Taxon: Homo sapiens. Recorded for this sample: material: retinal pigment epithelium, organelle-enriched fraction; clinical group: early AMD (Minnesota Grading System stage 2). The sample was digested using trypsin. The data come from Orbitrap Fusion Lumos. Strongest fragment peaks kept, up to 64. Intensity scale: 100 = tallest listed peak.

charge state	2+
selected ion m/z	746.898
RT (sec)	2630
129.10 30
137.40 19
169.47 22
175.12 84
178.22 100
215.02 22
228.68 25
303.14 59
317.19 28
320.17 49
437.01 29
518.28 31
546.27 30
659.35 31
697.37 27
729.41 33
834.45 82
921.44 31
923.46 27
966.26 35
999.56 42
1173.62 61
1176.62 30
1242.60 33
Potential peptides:
1) YRPELPPPPEAAR (probable)
Modified residues: none
Share of listed intensity explained: 47%
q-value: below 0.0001
Protein: Ankyrin repeat domain-containing protein 33B (ANKRD33B, A6NCL7)
Protein's organism: Homo sapiens
Observed mass: 1491.781 Da
Residues whose order the peaks leave open: Y1-R2, P3-E4, P6-E10
Fragment ions: {"y1": 175.12, "y8": 834.45, "y11": 1173.62, "b2-NH3": 303.14, "b2": 320.17, "b5": 659.35, "b10": 1176.62, "b4": 546.27, "y3": 317.19}